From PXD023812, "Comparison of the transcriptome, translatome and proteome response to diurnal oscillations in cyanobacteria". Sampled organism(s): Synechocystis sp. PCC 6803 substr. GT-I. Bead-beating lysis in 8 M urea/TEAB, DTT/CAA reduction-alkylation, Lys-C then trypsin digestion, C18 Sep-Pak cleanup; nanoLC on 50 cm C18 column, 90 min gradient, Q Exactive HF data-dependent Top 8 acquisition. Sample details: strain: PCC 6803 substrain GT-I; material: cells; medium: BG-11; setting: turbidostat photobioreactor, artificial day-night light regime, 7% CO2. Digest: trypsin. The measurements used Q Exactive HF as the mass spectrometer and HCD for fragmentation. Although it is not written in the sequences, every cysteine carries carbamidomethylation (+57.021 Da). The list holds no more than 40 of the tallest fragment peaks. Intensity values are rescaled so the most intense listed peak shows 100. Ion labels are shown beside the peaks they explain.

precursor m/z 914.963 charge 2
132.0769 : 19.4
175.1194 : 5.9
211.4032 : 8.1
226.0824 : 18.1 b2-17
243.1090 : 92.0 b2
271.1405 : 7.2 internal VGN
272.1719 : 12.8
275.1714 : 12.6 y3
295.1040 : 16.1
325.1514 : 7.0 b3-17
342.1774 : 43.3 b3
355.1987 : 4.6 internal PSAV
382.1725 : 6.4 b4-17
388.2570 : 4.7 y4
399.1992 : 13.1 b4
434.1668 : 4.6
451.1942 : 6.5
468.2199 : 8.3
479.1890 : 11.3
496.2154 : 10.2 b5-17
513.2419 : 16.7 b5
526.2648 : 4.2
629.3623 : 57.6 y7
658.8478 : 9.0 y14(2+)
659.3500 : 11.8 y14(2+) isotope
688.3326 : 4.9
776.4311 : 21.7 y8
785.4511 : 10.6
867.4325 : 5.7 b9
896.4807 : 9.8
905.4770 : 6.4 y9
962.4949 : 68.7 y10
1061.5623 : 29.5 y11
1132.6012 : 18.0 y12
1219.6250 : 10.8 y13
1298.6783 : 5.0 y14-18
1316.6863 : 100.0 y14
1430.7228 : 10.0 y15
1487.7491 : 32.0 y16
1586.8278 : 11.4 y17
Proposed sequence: NQVGNPSAVGEFPGSLGAK - secure
Molecular formula: C79H125N23O27
Bonds covered: 13 of 18
Taxon: Synechocystis sp.
Specificity: one end was not made by the enzyme
Residues whose order the peaks leave open: N1-Q2, P13-S15, G17-K19